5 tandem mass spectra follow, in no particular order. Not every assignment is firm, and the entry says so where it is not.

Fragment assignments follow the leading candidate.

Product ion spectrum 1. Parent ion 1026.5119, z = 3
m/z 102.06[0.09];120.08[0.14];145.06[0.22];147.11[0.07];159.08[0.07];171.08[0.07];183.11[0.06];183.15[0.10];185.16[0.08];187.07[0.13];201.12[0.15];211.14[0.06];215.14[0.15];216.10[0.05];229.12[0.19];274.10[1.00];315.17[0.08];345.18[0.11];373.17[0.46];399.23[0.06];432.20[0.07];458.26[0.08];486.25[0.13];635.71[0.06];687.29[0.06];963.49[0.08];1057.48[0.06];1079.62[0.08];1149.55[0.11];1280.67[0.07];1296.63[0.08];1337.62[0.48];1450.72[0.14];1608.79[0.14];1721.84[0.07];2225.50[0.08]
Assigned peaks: 274.10 [b3], 1337.62 [y12], 373.17 [b4], 145.06 [b2], 229.12 [int EV], 201.12 [int LS], 1608.79 [y15], 1450.72 [y13], 486.25 [b5], 187.07 [int GE], 1149.55 [y10], 345.18 [a4], 102.06 [E immonium], 963.49 [y8], 458.26 [a5], 1296.63 [y24++], 1721.84 [y16], 147.11 [y1], 159.08 [int SA], 183.11 [int LS-H2O], 216.10 [int SQ]
Peptide call: SGEVLSQNEIDALLSAISTGEMDAEELKK, 0.90
Modifications: none
Precursor mass error: +0.5 ppm
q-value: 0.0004
Precursor neutral mass: 3076.514 Da

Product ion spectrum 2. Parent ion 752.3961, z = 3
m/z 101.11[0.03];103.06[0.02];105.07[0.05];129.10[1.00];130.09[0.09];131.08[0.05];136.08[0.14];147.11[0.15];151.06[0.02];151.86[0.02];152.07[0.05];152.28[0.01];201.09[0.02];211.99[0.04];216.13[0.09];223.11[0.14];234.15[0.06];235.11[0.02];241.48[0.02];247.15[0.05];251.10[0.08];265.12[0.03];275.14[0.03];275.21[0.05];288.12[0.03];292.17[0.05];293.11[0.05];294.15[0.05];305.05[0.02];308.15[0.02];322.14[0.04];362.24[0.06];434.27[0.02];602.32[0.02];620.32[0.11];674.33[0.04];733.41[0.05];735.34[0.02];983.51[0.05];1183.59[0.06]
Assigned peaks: 129.10 [y1-H2O], 147.11 [y1], 136.08 [Y immonium], 620.32 [y5], 130.09 [y1-NH3], 362.24 [y3], 275.21 [y2], 292.17 [b2], 101.11 [a1], 275.14 [b2-NH3], 735.34 [y6], 602.32 [y5-H2O]
Peptide call: KYEVMYIIRPNIDEESKK, 0.90
Modifications: none
Precursor mass error: -0.1 ppm
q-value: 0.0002
Precursor neutral mass: 2254.166 Da

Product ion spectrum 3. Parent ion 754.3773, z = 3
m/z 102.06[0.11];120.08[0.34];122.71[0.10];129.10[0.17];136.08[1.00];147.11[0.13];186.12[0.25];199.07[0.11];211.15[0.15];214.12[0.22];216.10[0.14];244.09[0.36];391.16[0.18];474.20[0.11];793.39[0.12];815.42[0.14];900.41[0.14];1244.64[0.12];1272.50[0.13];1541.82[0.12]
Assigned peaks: 136.08 [Y immonium], 244.09 [b2], 120.08 [F immonium], 186.12 [int NV-CO], 214.12 [int NV], 391.16 [b3], 129.10 [y1-H2O], 211.15 [int LP], 900.41 [y8], 815.42 [b7], 216.10 [a2], 147.11 [y1], 1244.64 [b11-H2O], 102.06 [E immonium], 474.20 [b4-H2O]
Peptide call: NEFTLPLVAYNVSGEYSMVK, 0.90
Modifications: none
Precursor mass error: +0.7 ppm
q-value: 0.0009
Precursor neutral mass: 2260.110 Da

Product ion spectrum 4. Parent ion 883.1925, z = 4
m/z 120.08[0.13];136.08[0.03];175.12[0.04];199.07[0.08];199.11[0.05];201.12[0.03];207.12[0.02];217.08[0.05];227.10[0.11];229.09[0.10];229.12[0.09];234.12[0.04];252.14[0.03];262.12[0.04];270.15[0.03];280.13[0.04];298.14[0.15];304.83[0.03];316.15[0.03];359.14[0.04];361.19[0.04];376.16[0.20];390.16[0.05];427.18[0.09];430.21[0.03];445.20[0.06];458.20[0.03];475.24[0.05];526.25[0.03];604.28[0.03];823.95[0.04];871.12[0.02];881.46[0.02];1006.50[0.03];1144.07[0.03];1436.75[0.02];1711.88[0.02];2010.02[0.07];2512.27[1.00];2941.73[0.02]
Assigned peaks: 2512.27 [y21], 376.16 [int NNF], 298.14 [b3-H2O], 120.08 [F immonium], 227.10 [int PE], 229.09 [int NN], 229.12 [int VE], 427.18 [b4-H2O], 199.07 [b2-H2O], 2010.02 [y17], 445.20 [b4], 390.16 [int PEY], 217.08 [b2], 199.11 [int PE-CO], 175.12 [y1], 262.12 [int NF], 823.95 [y14++], 234.12 [int NF-CO], 316.15 [b3], 526.25 [b5-H2O], 201.12 [int VE-CO], 136.08 [Y immonium], 1436.75 [y24++], 871.12 [y22+++], 881.46 [y15++]
Peptide call: ESVEVNNFVPEYLTFDAEKLEGTFTRLPER, 0.90
Modifications: none
Precursor mass error: -0.1 ppm
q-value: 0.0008
Precursor neutral mass: 3528.741 Da

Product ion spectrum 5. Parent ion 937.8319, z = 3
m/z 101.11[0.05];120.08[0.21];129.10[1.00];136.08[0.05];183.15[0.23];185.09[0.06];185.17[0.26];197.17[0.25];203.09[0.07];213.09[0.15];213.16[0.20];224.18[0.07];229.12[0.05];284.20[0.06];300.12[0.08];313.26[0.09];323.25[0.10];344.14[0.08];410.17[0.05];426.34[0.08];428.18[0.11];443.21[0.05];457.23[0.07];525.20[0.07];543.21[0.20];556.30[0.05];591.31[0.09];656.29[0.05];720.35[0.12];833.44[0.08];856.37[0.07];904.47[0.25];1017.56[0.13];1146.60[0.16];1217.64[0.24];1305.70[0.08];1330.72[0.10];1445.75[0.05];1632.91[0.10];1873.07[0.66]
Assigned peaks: no ion series assigned
Peptide call: no peptide assigned
Precursor neutral mass: 2810.474 Da

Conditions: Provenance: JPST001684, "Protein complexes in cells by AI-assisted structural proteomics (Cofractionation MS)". The sample comes from Bacillus subtilis subsp. subtilis str. 168. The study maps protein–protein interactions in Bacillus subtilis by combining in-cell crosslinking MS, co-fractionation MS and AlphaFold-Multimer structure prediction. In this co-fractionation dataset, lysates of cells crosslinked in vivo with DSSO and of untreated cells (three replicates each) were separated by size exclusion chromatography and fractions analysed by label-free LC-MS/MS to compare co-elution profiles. Digestion protease: trypsin. The peptides were measured on Q Exactive.